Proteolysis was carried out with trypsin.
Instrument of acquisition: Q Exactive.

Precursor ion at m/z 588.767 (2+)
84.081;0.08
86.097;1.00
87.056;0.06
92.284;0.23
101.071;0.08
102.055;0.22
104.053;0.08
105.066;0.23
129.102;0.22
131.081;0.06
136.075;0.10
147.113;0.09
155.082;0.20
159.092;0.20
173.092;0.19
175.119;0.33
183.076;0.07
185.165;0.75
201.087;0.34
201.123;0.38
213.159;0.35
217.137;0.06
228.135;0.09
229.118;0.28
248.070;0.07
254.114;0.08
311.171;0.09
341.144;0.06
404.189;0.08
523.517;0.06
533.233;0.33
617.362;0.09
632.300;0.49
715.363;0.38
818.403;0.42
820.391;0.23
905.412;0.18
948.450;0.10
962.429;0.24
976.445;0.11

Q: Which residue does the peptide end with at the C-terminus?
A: Arginine (R)

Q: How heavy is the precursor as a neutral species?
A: The calculation (m/z − 1.00728) × 2 returns 1175.519 Da.

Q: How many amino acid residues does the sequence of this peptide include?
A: Residues: 10.

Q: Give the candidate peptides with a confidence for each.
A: EAASWVENDR, 99%

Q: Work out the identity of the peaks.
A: 632.30 -> y5, 201.09 -> b2, 533.23 -> y4, 175.12 -> y1, 102.06 -> a1, 159.09 -> imm(W), 173.09 -> a2, 905.41 -> y7, 976.45 -> y8, 404.19 -> y3, 254.11 -> b3-H2O, 183.08 -> b2-H2O, 341.14 -> b4-H2O, 87.06 -> imm(N)

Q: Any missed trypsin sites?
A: Count: 0.

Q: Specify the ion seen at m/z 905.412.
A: At m/z 905.412 the ion is y7, which denotes the last 7 residues (SWVENDR), charge 1+.

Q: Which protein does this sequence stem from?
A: N-acetyl-gamma-glutamyl-phosphate reductase, urea cycle (AGPR, B8BUF7, Thalassiosira pseudonana), residues 104 to 113.

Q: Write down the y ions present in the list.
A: y1, y3, y4, y5, y7 and y8.